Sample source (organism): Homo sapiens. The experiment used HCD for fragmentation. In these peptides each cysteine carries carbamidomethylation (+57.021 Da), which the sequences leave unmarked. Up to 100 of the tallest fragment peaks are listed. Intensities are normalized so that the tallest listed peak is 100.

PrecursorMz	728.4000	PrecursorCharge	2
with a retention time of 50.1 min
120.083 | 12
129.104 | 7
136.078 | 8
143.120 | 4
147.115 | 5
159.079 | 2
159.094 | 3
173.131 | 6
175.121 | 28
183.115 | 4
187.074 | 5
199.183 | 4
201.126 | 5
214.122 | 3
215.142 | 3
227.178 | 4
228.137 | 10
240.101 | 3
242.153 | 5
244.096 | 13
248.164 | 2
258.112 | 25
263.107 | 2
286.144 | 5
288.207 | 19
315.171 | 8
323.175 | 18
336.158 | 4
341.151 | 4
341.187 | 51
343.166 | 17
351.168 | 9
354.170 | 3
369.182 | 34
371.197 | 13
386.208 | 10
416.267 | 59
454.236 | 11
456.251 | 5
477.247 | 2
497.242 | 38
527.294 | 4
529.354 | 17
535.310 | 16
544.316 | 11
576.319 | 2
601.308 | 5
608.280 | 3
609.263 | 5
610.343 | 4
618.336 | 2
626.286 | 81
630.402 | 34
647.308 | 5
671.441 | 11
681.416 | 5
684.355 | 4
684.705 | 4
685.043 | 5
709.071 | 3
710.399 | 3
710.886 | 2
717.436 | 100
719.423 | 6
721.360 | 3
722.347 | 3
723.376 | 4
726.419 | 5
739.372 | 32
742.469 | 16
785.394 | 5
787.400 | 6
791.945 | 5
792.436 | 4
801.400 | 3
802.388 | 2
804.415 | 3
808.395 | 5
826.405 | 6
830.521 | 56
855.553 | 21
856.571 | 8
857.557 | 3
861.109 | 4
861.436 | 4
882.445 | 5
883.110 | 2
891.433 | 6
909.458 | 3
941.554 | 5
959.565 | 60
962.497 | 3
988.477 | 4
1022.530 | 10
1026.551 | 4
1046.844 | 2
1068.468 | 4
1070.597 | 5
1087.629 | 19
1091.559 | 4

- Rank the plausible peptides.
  {"[-17.0265]-QGSIQELSTIQIR": "99%"}

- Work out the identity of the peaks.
    175.121 y1
  288.207 y2
  416.267 y3
  529.354 y4
  630.402 y5
  717.436 y6
  830.521 y7
  959.565 y8
  1087.629 y9
  544.316 y9^2+
  369.182 b4
  497.242 b5
  626.286 b6
  739.372 b7
  826.405 b8
  941.554 y8-H2O
  1070.597 y9-NH3
  535.310 y9-H2O^2+
  351.168 b4-H2O
  608.280 b6-H2O
  609.263 b6-NH3
  721.360 b7-H2O
  722.347 b7-NH3
  808.395 b8-H2O
  1022.530 b10-H2O
  341.187 a4
  173.131 SI-CO internal
  183.115 SI-H2O internal
  201.126 SI internal
  215.142 TI internal
  240.101 QE-H2O internal
  242.153 IQ internal
  258.112 QE internal
  371.197 IQE internal
  386.208 GSIQ internal